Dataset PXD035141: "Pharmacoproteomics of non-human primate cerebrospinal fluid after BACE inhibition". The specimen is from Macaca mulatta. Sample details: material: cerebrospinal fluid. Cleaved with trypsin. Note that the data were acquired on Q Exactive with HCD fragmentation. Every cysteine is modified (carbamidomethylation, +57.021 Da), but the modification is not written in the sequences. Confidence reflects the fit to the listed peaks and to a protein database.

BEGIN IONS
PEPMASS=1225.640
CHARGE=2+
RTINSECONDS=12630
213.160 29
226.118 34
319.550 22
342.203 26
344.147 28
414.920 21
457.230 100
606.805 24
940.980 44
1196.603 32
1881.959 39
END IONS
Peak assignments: y10 at 1196.603; y16²⁺ at 940.980; b2 +LV at 213.160; b3 +E at 342.203; b4 +D at 457.230; internal PQ at 226.118; internal VED at 344.147
ID: LVEDIPQFQALGSLNDLQFFR
Match confidence: very likely, 90%
Close rivals: -
Formula: C113H172N28O33
Theoretical neutral mass: 2449.2642 Da
Share of listed intensity explained: 73%
Measured neutral mass: 2449.265 Da
Residues the ladder does not order: L1-V2, P6-L11, G12-R21